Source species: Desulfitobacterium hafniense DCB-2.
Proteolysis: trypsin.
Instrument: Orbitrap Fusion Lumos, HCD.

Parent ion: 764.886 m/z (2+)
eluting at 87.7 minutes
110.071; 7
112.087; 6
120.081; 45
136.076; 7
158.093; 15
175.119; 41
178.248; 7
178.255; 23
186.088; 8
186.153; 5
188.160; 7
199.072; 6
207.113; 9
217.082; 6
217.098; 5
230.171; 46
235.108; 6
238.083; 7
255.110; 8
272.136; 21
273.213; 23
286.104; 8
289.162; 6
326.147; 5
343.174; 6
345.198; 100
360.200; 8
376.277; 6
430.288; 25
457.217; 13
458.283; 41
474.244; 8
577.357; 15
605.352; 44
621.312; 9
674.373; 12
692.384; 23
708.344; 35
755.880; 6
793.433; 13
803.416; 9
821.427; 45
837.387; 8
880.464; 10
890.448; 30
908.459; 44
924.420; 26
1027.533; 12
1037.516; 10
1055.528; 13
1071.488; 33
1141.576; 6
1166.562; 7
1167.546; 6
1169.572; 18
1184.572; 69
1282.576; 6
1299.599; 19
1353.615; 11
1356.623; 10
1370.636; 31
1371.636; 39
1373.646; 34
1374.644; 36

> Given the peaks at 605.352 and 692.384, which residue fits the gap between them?
The gap comes to 87.032. The residue that fits is serine (S), residue mass 87.032.

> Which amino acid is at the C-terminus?
R, arginine.

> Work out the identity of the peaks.
y1 (175.119), y2 (289.162), y3 (360.200), y4 (474.244), y5 (621.312), y6 (708.344), y7 (837.387), y8 (924.420), y9 (1071.488), y10 (1184.572), b1 (345.198), b2 (458.283), b3 (605.352), b4 (692.384), b5 (821.427), b6 (908.459), b7 (1055.528), b8 (1169.572), y1-NH3 (158.093), y2-NH3 (272.136), y3-NH3 (343.174), y4-NH3 (457.217), y10-H2O (1166.562), y10-NH3 (1167.546), b4-H2O (674.373), b5-H2O (803.416), b6-H2O (890.448), b7-H2O (1037.516), a2 (430.288), a3 (577.357), a5 (793.433), a6 (880.464), a7 (1027.533), a8 (1141.576), precursor-H2O++ (755.880), internal NA (186.088), internal SE-H2O (199.072), internal FS-CO (207.113), internal SE (217.082), internal FS-H2O (217.098), internal FS (235.108), imm(R-NH3) (112.087), imm(F) (120.081), whole tag (230.171)

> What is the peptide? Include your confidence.
(+229.16)-DLFSESFNANR
How sure: very high
Lower-ranked matches: nothing close

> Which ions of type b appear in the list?
b1, b2, b3, b4, b5, b6, b7 and b8.

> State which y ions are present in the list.
y1, y2, y3, y4, y5, y6, y7, y8, y9 and y10.

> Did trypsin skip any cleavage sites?
It has none.